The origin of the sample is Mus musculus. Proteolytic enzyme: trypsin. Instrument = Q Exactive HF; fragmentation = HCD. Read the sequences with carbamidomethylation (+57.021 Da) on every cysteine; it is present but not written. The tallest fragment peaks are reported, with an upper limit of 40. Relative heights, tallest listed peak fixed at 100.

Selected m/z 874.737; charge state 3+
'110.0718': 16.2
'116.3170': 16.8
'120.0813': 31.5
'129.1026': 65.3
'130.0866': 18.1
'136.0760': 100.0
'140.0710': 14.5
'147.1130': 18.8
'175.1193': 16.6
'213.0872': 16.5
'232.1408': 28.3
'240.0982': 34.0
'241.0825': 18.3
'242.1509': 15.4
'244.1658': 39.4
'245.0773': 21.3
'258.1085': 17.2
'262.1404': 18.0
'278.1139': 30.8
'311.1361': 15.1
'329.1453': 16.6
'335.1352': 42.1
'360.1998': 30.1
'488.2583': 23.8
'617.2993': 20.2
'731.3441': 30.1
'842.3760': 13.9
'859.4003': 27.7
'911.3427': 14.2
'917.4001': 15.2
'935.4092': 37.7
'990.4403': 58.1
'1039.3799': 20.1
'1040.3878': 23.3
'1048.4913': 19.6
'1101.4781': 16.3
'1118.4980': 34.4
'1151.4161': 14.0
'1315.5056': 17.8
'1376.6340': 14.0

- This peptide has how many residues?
  22 residues in total.

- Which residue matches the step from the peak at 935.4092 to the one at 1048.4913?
  Observed 113.0821, residue mass 113.0841, matched to leucine or isoleucine (L/I).

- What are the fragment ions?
  y1 +R: 175.1193
y2 +G: 232.1408
y3 +Q: 360.1998
y4 +Q: 488.2583
y5 +E: 617.2993
y6 +N: 731.3441
y7 +Q: 859.4003
y8 +M: 990.4403
y9 +Q: 1118.4980
y19++: 1101.4781
b8: 935.4092
b9 +L: 1048.4913
b12 +QEA: 1376.6340
y7-NH3: 842.3760
b8-H2O: 917.4001
internal EQ-H2O: 240.0982
internal LQ: 242.1509
internal EQ: 258.1085
internal EQA-H2O: 311.1361
internal EQA: 329.1453
immonium Y: 136.0760

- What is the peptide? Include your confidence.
  KYEEGEQALQEAQQMQNEQQGR, probability 99%

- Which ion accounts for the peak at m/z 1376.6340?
  The peak at m/z 1376.6340 is the ion b12, which here means the first 12 residues (KYEEGEQALQEA), charge 1+.

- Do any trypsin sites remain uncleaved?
  1; cleavage was missed after K1.

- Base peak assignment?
  m/z 136.0760 = immonium Y; the immonium ion of tyrosine.